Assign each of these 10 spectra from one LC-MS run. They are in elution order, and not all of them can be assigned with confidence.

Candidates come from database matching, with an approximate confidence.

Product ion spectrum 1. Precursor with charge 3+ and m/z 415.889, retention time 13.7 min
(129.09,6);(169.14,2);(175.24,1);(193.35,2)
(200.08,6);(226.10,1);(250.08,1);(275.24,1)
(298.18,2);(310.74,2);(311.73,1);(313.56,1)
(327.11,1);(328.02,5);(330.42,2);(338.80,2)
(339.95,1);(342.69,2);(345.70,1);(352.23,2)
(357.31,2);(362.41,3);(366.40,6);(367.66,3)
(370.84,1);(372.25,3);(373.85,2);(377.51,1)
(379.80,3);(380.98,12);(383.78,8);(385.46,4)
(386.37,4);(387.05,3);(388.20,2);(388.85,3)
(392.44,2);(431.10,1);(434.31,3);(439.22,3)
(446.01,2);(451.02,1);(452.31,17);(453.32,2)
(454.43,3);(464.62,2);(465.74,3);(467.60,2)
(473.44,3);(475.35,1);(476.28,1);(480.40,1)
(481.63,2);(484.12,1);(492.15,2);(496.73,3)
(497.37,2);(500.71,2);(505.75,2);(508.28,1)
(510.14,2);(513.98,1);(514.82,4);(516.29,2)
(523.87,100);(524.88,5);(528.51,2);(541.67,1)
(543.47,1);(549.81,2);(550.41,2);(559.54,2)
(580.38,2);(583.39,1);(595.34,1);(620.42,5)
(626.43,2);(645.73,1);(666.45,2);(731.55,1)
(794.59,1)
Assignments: 452.31 = y(4) | 620.42 = y(6) | 310.74 = y(6)++ | 523.87 = y(10)++ | 200.08 = b(2) | 497.37 = b(5) | 362.41 = b(7)++ | 129.09 = y(1)-H2O | 434.31 = y(4)-H2O | 453.32 = y(4) isotope
Best candidate: AKPAET[+27.9949]PAPAHK, 0.85
Neutral mass: 1244.645 Da

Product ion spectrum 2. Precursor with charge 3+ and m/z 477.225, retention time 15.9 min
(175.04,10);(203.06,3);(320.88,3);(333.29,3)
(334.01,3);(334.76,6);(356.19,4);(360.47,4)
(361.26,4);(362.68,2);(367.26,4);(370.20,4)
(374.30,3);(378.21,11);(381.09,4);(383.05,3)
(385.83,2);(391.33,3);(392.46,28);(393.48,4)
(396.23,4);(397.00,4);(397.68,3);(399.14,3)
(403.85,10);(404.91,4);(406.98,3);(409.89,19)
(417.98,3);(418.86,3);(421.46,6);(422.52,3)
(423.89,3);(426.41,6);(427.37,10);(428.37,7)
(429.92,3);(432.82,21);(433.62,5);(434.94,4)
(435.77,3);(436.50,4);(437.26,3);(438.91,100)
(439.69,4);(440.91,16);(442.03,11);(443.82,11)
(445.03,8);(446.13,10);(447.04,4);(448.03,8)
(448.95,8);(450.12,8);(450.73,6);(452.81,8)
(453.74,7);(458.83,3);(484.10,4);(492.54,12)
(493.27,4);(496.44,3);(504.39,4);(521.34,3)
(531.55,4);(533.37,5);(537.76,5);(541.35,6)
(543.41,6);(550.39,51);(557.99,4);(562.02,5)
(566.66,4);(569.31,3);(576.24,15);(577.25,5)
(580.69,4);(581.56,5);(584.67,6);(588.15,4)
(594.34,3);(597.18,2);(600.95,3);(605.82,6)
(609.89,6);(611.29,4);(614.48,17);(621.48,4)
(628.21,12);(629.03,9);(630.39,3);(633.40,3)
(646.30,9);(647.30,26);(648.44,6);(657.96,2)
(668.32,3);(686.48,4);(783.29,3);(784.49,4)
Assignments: 175.04 = y(1) | 576.24 = y(5) | 647.30 = y(6) | 550.39 = y(10)++ | 614.48 = y(11)++ | 409.89 = y(11)+++ | 438.91 = y(12)+++ | 203.06 = b(2) | 446.13 = b(4) | 646.30 = b(6) | 783.29 = b(7) | 392.46 = b(7)++ or y(7)++ | 628.21 = b(12)++ or b(6)-H2O | 447.04 = b(4) isotope | 577.25 = y(5) isotope | 648.44 = y(6) isotope
Best candidate: DSKDSLHANTAN[+0.9840]R, 0.95
Neutral mass: 1428.653 Da

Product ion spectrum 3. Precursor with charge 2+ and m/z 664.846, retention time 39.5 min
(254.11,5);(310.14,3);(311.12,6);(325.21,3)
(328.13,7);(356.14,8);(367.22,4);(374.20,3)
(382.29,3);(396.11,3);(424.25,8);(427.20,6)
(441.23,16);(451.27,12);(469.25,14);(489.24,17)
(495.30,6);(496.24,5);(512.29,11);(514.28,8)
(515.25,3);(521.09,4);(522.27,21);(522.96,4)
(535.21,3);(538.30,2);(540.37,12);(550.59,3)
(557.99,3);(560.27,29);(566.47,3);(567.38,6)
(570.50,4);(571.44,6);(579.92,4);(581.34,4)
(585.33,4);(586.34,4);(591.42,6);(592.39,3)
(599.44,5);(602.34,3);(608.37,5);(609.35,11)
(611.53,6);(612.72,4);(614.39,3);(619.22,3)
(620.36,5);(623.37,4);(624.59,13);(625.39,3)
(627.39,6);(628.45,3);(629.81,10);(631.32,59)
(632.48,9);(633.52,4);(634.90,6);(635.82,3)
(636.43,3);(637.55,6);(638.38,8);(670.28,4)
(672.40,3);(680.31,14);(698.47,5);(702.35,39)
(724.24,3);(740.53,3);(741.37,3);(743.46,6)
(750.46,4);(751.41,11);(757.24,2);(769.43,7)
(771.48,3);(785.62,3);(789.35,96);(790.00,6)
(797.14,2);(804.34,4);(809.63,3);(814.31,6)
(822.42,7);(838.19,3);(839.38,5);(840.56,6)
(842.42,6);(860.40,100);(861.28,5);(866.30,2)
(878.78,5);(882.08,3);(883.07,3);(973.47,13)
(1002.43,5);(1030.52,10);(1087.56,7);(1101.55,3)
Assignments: 374.20 = y(3) | 489.24 = y(4) | 560.27 = y(5) | 631.32 = y(6) | 702.35 = y(7) | 789.35 = y(8) | 860.40 = y(9) | 973.47 = y(10) | 1030.52 = y(11) | 1087.56 = y(12) | 356.14 = b(5) | 469.25 = b(6) | 540.37 = b(7) | 627.39 = b(8) | 698.47 = b(9) | 769.43 = b(10) | 842.42 = y(9)-H2O | 451.27 = b(6)-H2O | 522.27 = b(7)-H2O | 609.35 = b(8)-H2O | 680.31 = b(9)-H2O | 751.41 = b(10)-H2O | 822.42 = b(11)-H2O | 441.23 = a(6) | 512.29 = a(7) | 628.45 = b(8) isotope | 632.48 = y(6) isotope | 861.28 = y(9) isotope
Best candidate: LGAGGLASAAAS[+27.9949]AQR, 0.90
Neutral mass: 1327.677 Da

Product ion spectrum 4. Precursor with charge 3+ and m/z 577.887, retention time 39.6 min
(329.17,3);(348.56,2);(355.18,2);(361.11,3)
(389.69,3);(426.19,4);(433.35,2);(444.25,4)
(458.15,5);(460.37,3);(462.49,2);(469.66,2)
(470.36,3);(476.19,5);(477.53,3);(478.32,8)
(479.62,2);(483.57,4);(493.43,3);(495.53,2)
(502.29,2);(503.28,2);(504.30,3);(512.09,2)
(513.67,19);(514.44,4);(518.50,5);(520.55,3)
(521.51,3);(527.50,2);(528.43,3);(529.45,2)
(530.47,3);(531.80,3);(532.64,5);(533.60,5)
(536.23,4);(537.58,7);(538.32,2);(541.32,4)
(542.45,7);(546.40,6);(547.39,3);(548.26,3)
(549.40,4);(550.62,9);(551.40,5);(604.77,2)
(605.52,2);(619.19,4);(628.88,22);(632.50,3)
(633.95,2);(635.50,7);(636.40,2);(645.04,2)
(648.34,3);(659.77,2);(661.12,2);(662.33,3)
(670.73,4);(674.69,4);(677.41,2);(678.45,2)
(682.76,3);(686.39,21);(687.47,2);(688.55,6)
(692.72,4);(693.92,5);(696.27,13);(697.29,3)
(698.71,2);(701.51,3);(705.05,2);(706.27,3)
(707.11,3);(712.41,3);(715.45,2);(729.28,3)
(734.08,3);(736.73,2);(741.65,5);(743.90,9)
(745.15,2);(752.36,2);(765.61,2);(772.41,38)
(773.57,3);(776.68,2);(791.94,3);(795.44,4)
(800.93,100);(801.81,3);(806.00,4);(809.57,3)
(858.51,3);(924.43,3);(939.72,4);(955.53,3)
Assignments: 329.17 = y(3) | 444.25 = y(4) | 696.27 = y(6) | 478.32 = y(8)++ | 513.67 = y(9)++ | 628.88 = y(11)++ | 686.39 = y(12)++ | 743.90 = y(13)++ | 772.41 = y(14)++ | 800.93 = y(15)++ | 361.11 = b(4) | 476.19 = b(5) | 706.27 = b(7) | 697.29 = y(6) isotope
Best candidate: MGGDDVMAC[+57.0215]VHDDN[-17.0265]GR, 0.70
Neutral mass: 1730.639 Da

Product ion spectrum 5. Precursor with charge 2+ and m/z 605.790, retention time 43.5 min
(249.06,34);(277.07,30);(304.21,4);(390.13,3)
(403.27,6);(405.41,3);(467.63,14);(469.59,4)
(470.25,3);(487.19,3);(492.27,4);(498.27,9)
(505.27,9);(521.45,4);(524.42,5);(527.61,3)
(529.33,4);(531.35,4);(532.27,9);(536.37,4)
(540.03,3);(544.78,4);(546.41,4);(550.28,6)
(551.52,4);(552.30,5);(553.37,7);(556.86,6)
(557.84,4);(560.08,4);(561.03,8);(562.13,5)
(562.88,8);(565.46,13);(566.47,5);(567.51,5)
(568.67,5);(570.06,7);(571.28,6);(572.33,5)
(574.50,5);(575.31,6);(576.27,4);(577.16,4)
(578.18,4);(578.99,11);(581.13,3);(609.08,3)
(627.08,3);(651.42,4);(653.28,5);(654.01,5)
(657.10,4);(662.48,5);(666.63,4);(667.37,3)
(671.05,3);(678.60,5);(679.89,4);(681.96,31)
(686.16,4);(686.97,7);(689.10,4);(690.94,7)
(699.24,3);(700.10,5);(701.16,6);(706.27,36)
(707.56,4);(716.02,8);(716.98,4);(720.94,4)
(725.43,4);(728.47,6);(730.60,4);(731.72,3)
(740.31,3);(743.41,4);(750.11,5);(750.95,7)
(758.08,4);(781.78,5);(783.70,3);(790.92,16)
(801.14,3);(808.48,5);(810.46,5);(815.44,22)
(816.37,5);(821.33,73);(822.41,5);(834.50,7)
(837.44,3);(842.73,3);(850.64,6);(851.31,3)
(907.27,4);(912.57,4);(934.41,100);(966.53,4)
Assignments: 304.21 = y(2) | 403.27 = y(3) | 532.27 = y(4) | 706.27 = y(5) | 821.33 = y(6) | 934.41 = y(7) | 467.63 = y(7)++ | 277.07 = b(2) | 390.13 = b(3) | 505.27 = b(4) | 249.06 = a(2) | 822.41 = y(6) isotope
Best candidate: YLIDC[+71.0371]EVER, 0.90
Neutral mass: 1209.565 Da

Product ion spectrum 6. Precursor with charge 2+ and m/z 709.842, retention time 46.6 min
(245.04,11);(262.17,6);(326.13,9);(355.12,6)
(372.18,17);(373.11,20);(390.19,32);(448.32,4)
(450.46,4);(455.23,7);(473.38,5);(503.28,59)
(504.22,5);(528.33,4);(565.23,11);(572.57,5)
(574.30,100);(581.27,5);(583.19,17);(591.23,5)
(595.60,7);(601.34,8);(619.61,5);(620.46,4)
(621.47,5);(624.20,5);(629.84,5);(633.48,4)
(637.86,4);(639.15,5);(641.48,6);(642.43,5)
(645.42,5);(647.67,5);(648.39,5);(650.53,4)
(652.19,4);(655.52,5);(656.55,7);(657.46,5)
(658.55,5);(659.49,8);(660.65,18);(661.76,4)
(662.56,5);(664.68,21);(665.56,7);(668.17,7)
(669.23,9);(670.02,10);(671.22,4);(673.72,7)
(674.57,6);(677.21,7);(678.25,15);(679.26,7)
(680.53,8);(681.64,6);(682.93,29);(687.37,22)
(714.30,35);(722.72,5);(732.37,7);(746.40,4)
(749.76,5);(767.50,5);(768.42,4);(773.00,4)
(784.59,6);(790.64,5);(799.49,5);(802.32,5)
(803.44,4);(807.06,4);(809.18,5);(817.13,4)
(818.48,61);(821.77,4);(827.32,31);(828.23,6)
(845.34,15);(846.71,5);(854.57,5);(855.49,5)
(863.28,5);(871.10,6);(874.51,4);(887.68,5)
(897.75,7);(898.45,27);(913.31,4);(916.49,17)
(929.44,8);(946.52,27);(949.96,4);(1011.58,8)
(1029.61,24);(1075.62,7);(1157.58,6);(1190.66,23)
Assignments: 262.17 = y(2) | 390.19 = y(3) | 503.28 = y(4) | 574.30 = y(5) | 687.37 = y(6) | 818.48 = y(7) | 946.52 = y(8) | 1075.62 = y(9) | 1190.66 = y(10) | 601.34 = b(5) | 732.37 = b(6) | 845.34 = b(7) | 916.49 = b(8) | 1029.61 = b(9) | 1157.58 = b(10) | 245.04 = y(2)-NH3 | 372.18 = y(3)-H2O | 373.11 = y(3)-NH3 | 929.44 = y(8)-NH3 | 326.13 = b(3)-H2O | 455.23 = b(4)-H2O | 583.19 = b(5)-H2O | 714.30 = b(6)-H2O | 827.32 = b(7)-H2O | 898.45 = b(8)-H2O | 1011.58 = b(9)-H2O | 504.22 = y(4) isotope | 828.23 = b(7)-H2O isotope
Best candidate: EVDEQMLAIQN[+0.9840]K, 0.98
Neutral mass: 1417.669 Da

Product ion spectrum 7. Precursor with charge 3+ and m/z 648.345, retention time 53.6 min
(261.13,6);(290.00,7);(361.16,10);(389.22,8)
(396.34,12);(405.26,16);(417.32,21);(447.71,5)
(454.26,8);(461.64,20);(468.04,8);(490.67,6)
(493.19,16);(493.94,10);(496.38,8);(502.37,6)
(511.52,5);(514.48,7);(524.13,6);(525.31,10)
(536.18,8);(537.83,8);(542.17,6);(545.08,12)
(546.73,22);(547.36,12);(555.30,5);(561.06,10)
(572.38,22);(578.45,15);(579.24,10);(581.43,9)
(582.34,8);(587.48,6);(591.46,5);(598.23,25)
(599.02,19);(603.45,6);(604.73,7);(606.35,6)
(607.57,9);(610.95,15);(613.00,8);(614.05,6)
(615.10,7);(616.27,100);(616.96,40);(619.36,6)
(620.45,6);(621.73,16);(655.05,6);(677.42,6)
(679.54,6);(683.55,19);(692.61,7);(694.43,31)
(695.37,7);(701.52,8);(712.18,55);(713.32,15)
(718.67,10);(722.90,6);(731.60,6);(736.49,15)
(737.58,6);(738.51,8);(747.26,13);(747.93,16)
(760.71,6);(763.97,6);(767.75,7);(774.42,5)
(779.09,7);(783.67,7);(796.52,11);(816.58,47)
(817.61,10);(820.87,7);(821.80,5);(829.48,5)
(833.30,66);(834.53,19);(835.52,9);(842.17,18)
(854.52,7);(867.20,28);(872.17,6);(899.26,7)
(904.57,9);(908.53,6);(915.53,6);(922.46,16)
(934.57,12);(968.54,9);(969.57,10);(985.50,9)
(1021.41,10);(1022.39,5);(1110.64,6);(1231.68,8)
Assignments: 261.13 = y(2) | 736.49 = y(6) | 833.30 = y(7) | 417.32 = y(7)++ | 934.57 = y(8) | 1021.41 = y(9) | 1231.68 = y(11) | 616.27 = y(11)++ | 701.52 = y(13)++ | 542.17 = b(6) | 712.18 = b(8) | 405.26 = b(9)++ | 922.46 = b(10) | 461.64 = b(10)++ | 1110.64 = b(12) | 842.17 = b(17)++ | 694.43 = b(8)-H2O | 496.38 = b(11)-H2O++ | 546.73 = b(12)-H2O++ | 396.34 = b(9)-H2O++ or b(4)-H2O | 713.32 = b(8) isotope | 737.58 = y(6) isotope | 1022.39 = y(9) isotope
Best candidate: QATLGAGLPISTPC[+71.0371]TTVNK, 0.65
Neutral mass: 1942.013 Da

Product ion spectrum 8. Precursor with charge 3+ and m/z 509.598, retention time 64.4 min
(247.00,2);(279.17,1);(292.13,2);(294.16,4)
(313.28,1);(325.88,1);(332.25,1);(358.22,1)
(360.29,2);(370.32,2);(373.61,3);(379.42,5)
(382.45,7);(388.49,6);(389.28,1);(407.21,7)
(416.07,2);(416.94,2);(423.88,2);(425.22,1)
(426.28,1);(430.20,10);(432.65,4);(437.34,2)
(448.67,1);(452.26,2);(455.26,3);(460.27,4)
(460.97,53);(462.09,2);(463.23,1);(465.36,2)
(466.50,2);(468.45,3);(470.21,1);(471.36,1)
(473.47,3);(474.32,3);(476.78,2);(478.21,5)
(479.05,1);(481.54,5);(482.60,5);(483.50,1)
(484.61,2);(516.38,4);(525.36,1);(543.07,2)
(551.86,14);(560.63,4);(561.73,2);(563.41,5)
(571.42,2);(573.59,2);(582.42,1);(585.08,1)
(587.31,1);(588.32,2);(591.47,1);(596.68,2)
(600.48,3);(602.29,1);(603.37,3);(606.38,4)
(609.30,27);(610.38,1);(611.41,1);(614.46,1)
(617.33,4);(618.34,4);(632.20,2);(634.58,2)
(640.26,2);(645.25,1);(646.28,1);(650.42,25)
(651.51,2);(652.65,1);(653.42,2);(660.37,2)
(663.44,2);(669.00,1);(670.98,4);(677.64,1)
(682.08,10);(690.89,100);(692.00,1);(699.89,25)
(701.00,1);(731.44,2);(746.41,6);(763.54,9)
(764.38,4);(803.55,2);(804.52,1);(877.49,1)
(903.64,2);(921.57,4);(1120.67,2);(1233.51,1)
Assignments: 294.16 = y(2) | 563.41 = y(4) | 650.42 = y(5) | 763.54 = y(6) | 921.57 = y(8) | 618.34 = y(11)++ | 699.89 = y(12)++ | 292.13 = b(3) | 478.21 = b(5) | 606.38 = b(6) | 617.33 = b(12)++ | 690.89 = b(13)++ | 516.38 = y(9)-H2O++ | 460.27 = b(5)-H2O | 588.32 = b(6)-H2O | 430.20 = b(9)-H2O++ | 682.08 = b(13)-H2O++ | 460.97 = y(8)++ or y(12)-H2O+++ | 551.86 = b(11)-H2O++ or y(10)-H2O++ | 479.05 = b(5) isotope | 651.51 = y(5) isotope
Best candidate: GAYDAQGTLSK[+27.9949]IFK, 0.80; else GAYDAQGTLS[+27.9949]KIFK, 0.05
Neutral mass: 1525.772 Da

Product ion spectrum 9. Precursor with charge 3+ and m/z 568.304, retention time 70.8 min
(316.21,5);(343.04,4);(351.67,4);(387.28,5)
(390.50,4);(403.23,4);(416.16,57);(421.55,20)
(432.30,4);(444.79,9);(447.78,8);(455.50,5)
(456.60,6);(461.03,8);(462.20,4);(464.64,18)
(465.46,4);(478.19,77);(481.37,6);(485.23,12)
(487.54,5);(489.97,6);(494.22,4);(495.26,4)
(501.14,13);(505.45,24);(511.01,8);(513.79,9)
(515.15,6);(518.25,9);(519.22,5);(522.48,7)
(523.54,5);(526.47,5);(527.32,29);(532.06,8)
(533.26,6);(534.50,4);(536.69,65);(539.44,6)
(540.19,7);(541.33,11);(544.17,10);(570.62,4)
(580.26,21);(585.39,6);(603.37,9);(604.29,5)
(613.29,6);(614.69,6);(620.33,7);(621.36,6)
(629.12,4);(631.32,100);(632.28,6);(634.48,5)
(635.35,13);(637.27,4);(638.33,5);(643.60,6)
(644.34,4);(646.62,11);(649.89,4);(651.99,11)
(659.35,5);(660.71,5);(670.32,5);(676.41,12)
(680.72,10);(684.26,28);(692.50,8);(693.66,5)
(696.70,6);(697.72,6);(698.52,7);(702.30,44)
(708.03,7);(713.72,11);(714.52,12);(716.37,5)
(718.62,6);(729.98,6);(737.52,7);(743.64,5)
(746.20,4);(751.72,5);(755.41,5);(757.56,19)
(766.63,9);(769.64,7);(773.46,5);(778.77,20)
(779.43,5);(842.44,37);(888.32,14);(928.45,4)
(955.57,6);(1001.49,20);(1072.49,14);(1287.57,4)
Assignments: 416.16 = y(4) | 544.17 = y(5) | 631.32 = y(6) | 702.30 = y(7) | 494.22 = y(10)++ | 603.37 = b(6) | 716.37 = b(7) | 773.46 = b(8) | 888.32 = b(9) | 444.79 = b(9)++ | 1001.49 = b(10) | 501.14 = b(10)++ | 1072.49 = b(11) | 536.69 = b(11)++ | 580.26 = b(12)++ | 1287.57 = b(13) | 778.77 = b(16)++ | 527.32 = y(5)-NH3 | 613.29 = y(6)-H2O | 485.23 = y(10)-H2O++ | 635.35 = b(13)-H2O++ | 604.29 = b(6) isotope | 632.28 = y(6) isotope
Best candidate: TPIGSFLGS[+27.9949]LASQPATK, 0.90
Neutral mass: 1701.890 Da

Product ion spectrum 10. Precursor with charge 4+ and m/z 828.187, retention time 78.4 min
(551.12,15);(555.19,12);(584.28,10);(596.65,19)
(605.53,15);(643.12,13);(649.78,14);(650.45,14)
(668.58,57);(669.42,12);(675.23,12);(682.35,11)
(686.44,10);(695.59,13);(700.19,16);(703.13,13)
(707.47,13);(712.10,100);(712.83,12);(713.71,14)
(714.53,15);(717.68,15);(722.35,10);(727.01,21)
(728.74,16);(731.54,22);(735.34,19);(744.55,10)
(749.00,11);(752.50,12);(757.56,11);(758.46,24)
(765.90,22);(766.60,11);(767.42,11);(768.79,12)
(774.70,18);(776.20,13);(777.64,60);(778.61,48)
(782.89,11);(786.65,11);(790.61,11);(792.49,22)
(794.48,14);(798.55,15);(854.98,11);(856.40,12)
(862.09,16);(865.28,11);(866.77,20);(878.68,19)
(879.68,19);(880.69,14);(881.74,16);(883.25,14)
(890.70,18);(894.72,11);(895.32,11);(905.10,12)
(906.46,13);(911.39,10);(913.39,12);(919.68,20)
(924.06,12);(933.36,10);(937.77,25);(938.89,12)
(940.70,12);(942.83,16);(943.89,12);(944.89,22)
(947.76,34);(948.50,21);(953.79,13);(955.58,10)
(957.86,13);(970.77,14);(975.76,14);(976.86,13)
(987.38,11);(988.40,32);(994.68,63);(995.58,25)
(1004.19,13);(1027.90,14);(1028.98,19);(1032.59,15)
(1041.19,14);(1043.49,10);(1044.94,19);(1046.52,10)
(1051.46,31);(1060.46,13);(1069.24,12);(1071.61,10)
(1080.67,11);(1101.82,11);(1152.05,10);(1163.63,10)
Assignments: no ion series assigned
Best candidate: unidentified
Neutral mass: 3308.719 Da

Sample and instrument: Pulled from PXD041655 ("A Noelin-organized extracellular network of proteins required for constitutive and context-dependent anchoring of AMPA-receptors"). Species listed for the study: Mus musculus and Rattus norvegicus. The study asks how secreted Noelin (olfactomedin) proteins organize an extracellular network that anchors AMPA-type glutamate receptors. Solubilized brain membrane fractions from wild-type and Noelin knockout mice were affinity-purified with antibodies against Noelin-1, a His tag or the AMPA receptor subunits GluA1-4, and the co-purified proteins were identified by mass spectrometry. The peptides result from digestion with trypsin. The spectra were recorded with CID fragmentation. Fragment m/z values are accurate only to about 0.5.